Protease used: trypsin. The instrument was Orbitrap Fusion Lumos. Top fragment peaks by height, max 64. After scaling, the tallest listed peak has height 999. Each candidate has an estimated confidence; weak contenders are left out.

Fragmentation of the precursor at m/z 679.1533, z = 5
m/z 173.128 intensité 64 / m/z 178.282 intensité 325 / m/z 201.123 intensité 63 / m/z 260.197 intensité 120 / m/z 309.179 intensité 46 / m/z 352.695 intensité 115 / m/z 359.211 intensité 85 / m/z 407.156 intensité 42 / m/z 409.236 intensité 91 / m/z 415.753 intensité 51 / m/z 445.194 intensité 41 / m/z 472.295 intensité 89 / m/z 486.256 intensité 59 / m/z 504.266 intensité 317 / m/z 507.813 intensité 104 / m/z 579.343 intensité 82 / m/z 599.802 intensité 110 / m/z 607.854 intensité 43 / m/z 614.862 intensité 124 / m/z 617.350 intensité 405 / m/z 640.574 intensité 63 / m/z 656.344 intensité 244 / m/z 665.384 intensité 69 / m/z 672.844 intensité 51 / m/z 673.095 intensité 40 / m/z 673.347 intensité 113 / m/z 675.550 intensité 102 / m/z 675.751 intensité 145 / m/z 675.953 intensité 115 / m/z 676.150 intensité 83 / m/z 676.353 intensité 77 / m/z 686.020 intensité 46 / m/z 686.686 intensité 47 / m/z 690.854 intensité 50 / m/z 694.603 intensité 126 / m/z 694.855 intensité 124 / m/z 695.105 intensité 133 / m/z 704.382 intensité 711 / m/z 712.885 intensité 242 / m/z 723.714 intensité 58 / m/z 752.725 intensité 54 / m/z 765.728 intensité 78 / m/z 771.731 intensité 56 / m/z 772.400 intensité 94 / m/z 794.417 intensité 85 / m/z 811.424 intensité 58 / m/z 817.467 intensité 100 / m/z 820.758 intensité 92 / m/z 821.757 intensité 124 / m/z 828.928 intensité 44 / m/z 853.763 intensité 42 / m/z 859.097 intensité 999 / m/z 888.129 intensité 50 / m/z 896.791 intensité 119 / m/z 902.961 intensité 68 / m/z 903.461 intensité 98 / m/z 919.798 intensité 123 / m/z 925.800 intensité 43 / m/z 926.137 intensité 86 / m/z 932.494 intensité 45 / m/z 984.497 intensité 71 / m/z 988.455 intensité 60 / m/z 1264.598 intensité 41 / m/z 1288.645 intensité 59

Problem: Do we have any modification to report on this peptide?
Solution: Negative.

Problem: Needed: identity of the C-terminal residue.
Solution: Residue: lysine (K).

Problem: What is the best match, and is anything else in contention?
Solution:
1) DRFVLSAGHGSALLYSMLHLSGFDLSIEDLK, probability 99%

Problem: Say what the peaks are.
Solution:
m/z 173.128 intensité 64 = LS-CO internal / m/z 178.282 intensité 325 = none / m/z 201.123 intensité 63 = LS internal / m/z 260.197 intensité 120 = y2 / m/z 309.179 intensité 46 = y5²⁺ / m/z 352.695 intensité 115 = y6²⁺ / m/z 359.211 intensité 85 = none / m/z 407.156 intensité 42 = SGFD internal / m/z 409.236 intensité 91 = y7²⁺ / m/z 415.753 intensité 51 = none / m/z 445.194 intensité 41 = SIED internal / m/z 472.295 intensité 89 = none / m/z 486.256 intensité 59 = y4-H2O / m/z 504.266 intensité 317 = y4 / m/z 507.813 intensité 104 = none / m/z 579.343 intensité 82 = none / m/z 599.802 intensité 110 = b12²⁺ / m/z 607.854 intensité 43 = none / m/z 614.862 intensité 124 = none / m/z 617.350 intensité 405 = y5 / m/z 640.574 intensité 63 = none / m/z 656.344 intensité 244 = b13²⁺ / m/z 665.384 intensité 69 = none / m/z 672.844 intensité 51 = none / m/z 673.095 intensité 40 = none / m/z 673.347 intensité 113 = none / m/z 675.550 intensité 102 = p-H2O⁵⁺ / m/z 675.751 intensité 145 = p-NH3⁵⁺ / m/z 675.953 intensité 115 = p-NH3⁵⁺ M+1 / m/z 676.150 intensité 83 = p-NH3⁵⁺ M+2 / m/z 676.353 intensité 77 = p-NH3⁵⁺ M+3 / m/z 686.020 intensité 46 = b19³⁺ / m/z 686.686 intensité 47 = none / m/z 690.854 intensité 50 = none / m/z 694.603 intensité 126 = none / m/z 694.855 intensité 124 = none / m/z 695.105 intensité 133 = none / m/z 704.382 intensité 711 = y6 / m/z 712.885 intensité 242 = b14²⁺ / m/z 723.714 intensité 58 = b20³⁺ / m/z 752.725 intensité 54 = b21³⁺ / m/z 765.728 intensité 78 = none / m/z 771.731 intensité 56 = b22³⁺ / m/z 772.400 intensité 94 = b7-NH3 / m/z 794.417 intensité 85 = b15²⁺ / m/z 811.424 intensité 58 = none / m/z 817.467 intensité 100 = y7 / m/z 820.758 intensité 92 = b23³⁺ / m/z 821.757 intensité 124 = none / m/z 828.928 intensité 44 = b16-H2O²⁺ / m/z 853.763 intensité 42 = none / m/z 859.097 intensité 999 = b24³⁺ / m/z 888.129 intensité 50 = none / m/z 896.791 intensité 119 = b25³⁺ / m/z 902.961 intensité 68 = y16²⁺ / m/z 903.461 intensité 98 = b17²⁺ / m/z 919.798 intensité 123 = none / m/z 925.800 intensité 43 = b26³⁺ / m/z 926.137 intensité 86 = b26³⁺ M+1 / m/z 932.494 intensité 45 = y8 / m/z 984.497 intensité 71 = y17²⁺ / m/z 988.455 intensité 60 = none / m/z 1264.598 intensité 41 = none / m/z 1288.645 intensité 59 = none

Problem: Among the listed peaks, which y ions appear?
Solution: y2, y4, y5, y6, y7, y8, y16 and y17.

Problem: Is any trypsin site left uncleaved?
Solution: It contains 1, located after R2.

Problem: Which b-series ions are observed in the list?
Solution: b12, b13, b14, b15, b17, b19, b20, b21, b22, b23, b24, b25 and b26.

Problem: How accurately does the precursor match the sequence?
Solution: Calculated m/z: 679.1529; error: +0.6 ppm.